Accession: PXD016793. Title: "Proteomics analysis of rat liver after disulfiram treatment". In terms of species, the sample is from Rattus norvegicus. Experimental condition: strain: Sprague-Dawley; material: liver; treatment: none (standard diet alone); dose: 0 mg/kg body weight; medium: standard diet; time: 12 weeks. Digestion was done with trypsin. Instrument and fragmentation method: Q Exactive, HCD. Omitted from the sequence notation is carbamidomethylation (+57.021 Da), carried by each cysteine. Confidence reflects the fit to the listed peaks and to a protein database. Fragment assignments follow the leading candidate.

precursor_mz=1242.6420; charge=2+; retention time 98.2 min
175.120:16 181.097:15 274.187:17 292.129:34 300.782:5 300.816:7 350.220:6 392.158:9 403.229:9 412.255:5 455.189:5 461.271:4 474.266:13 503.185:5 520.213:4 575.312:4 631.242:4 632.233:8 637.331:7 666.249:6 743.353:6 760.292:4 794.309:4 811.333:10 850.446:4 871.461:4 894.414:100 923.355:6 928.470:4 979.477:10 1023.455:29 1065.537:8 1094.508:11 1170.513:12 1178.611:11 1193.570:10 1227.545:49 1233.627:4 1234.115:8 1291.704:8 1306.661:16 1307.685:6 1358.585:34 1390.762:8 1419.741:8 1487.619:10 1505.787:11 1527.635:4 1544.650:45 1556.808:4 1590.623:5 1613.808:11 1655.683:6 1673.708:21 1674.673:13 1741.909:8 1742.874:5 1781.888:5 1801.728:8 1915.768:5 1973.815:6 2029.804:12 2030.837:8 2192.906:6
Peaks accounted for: 461.271 (y4), 575.312 (y5 +N), 850.446 (y7 +FQ), 979.477 (y8 +E), 1094.508 (y9 +D), 1193.570 (y10 +V), 1306.661 (y11 +L), 1419.741 (y12 +I), 1556.808 (y13 +H), 1613.808 (y14 +G), 1741.909 (y15 +K), 412.255 (b4), 743.353 (b7 +TDD), 871.461 (b8 +K), 928.470 (b9 +G), 1065.537 (b10 +H), 1178.611 (b11 +I), 1291.704 (b12 +L), 1390.762 (b13 +V), 1505.787 (b14 +D), 1781.888 (b16 +EF), 1233.627 (precursor-18(2+)), 1234.115 (precursor-17(2+))
Candidate: LGIQTDDKGHILVDEFQNTNVK
How sure: almost certain, 99%
Modified residues: none; Chemical formula: C108H174N30O37; Precursor error: +1.5 ppm; Explained intensity: 23%; Source protein: Glutathione reductase (Gsr, P70619); Protein's organism: Rattus norvegicus; Measured neutral mass: 2483.269 Da
Probable co-eluting peptide: YQYGGNQEGEMGFEPCYAEVR (2+, m/z 1242.52): 175.120 (y1), 274.187 (y2), 292.129 (b2), 403.229 (y3), 455.189 (b3), 474.266 (y4), 637.331 (y5), 811.333 (b7), 894.414 (y7), 1023.455 (y8), 1170.513 (y9), 1227.545 (y10), 1358.585 (y11), 1487.619 (y12), 1544.650 (y13), 2192.906 (y19)